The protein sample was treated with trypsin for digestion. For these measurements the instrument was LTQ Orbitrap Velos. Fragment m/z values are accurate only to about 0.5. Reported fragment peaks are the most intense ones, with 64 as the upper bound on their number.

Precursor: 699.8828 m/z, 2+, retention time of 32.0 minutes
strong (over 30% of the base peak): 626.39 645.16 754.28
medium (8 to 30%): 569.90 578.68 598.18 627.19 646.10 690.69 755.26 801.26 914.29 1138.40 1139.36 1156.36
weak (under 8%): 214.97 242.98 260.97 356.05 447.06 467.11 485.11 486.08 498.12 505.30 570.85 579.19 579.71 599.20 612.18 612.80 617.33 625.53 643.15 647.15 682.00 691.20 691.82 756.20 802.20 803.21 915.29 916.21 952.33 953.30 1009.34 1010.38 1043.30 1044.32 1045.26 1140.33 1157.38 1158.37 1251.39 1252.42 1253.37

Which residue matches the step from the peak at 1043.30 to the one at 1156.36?
Measured gap 113.06 versus residue mass 113.08: a match to leucine or isoleucine (L/I).

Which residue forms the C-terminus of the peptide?
E, glutamate.

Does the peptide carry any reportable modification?
Nope.

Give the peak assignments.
{"260.97": "y2", "447.06": "y4", "645.16": "y6", "801.26": "y7", "914.29": "y8", "1043.30": "y9", "1156.36": "y10", "578.68": "y10++", "356.05": "b3", "485.11": "b4", "598.18": "b5", "754.28": "b6", "952.33": "b8", "1009.34": "b9", "1138.40": "b10", "1251.39": "b11", "626.39": "b11++", "467.11": "b4-H2O", "214.97": "a2", "569.90": "b10++ or y10-H2O++", "690.69": "parent-H2O++", "486.08": "b4 isotope", "599.20": "b5 isotope", "646.10": "y6 isotope", "755.26": "b6 isotope", "802.20": "y7 isotope", "915.29": "y8 isotope", "953.30": "b8 isotope", "1010.38": "b9 isotope", "1044.32": "y9 isotope", "1139.36": "b10 isotope", "1157.38": "y10 isotope", "1252.42": "b11 isotope"}

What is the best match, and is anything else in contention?
LELELRPTGEIE
Est. probability: 0.99